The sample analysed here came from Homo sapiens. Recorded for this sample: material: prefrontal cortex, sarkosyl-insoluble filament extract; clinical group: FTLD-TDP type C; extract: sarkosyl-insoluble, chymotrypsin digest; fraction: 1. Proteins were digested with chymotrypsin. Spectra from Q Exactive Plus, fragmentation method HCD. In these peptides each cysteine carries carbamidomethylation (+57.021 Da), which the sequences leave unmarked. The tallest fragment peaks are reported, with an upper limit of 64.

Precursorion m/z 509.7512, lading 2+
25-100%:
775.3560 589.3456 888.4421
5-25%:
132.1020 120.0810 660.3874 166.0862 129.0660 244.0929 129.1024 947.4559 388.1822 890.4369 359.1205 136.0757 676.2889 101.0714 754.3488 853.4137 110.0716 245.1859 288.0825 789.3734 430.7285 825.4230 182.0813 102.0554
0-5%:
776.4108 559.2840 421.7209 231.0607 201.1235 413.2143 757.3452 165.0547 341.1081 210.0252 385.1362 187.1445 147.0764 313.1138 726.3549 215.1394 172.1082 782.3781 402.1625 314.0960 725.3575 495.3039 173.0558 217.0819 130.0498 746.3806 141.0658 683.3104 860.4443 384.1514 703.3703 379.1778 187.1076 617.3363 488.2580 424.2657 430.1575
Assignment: AGDDAPRAVF
Chance of being right: 0.99
Molecular formula: C44H67N13O15 | Intensity explained: 40% | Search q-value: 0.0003 | Measured neutral mass: 1017.488 Da | Order not fixed by the main ion series: P6-R7
Explained peaks:
y1 166.0862
y5 589.3456
y6 660.3874
y8 890.4369
y9 947.4559
b2 129.0660
b3 244.0929
b4 359.1205
b5 430.1575
b7 683.3104
b8 754.3488
b9 853.4137
b4-H2O 341.1081
a2 101.0714
a5 402.1625
a8 726.3549
a9 825.4230
int. GDD 288.0825
int. PRAV 424.2657
immonium F 120.0810